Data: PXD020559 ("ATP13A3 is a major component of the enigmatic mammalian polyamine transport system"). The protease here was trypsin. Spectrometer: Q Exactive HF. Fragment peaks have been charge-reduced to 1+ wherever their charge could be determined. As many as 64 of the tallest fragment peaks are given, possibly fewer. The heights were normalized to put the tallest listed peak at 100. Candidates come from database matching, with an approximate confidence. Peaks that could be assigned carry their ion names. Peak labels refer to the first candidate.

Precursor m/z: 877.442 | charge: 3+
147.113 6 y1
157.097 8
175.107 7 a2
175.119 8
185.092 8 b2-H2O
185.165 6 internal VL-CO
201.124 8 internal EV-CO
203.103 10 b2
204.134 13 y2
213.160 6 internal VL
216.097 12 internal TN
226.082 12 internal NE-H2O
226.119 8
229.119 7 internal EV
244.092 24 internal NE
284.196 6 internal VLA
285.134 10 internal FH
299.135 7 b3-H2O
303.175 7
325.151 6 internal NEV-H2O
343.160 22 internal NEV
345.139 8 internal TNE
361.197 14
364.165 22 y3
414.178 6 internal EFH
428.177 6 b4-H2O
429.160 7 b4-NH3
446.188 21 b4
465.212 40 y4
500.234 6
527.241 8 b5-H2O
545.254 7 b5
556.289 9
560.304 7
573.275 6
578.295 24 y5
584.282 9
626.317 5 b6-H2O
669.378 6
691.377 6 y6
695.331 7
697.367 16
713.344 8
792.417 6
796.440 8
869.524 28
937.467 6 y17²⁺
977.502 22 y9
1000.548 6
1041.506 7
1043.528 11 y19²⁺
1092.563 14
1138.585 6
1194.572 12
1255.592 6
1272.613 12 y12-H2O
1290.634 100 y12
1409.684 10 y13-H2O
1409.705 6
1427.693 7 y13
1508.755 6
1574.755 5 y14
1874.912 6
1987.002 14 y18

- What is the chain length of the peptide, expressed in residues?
  24 residues long.

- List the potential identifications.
  TTNEVVLAVEFHPTDANTIITC[+57.0215]GK (confidence 99%)